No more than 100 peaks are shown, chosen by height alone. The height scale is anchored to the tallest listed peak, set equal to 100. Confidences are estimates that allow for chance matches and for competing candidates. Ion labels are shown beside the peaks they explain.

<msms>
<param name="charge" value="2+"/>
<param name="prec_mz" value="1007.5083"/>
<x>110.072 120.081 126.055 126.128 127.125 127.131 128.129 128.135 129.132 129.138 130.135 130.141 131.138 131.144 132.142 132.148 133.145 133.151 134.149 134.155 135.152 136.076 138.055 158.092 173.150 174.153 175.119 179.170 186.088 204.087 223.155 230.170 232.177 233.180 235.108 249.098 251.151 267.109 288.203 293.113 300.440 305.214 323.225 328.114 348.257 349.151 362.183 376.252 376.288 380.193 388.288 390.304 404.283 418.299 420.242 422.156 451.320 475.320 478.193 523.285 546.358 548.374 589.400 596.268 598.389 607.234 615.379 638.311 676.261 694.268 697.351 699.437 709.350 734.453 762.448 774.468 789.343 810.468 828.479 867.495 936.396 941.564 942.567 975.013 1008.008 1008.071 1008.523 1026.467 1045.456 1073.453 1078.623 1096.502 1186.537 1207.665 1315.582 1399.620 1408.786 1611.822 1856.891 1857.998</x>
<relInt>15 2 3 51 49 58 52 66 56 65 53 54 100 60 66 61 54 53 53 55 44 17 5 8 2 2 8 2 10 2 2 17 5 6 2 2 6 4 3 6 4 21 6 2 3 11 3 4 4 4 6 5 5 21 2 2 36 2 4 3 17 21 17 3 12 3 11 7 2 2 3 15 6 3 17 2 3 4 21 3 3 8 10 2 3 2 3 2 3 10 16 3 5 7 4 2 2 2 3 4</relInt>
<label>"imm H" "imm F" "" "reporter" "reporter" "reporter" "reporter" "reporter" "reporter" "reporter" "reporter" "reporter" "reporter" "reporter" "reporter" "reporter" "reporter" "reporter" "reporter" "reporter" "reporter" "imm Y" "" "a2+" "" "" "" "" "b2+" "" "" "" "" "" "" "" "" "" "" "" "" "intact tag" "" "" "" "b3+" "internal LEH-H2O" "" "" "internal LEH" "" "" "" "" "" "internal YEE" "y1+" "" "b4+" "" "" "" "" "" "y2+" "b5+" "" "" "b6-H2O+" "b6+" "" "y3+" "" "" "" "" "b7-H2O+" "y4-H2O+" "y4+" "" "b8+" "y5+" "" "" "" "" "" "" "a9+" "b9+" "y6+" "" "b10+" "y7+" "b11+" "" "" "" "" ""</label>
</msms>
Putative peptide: NAYEESLEHLETFK(tmtpro) (very high)
Chemical formula: C84[13C]7H137N19[15N]2O30
Bond coverage: 12 of 13
Residues whose order the peaks leave open: N1-A2

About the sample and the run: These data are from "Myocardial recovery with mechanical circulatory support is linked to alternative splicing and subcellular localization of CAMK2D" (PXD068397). Derived from Homo sapiens. The digest was prepared with trypsin. Spectrometer: Q Exactive HF-X. Fragment m/z values are singly charged equivalents where a charge could be assigned, and as recorded otherwise.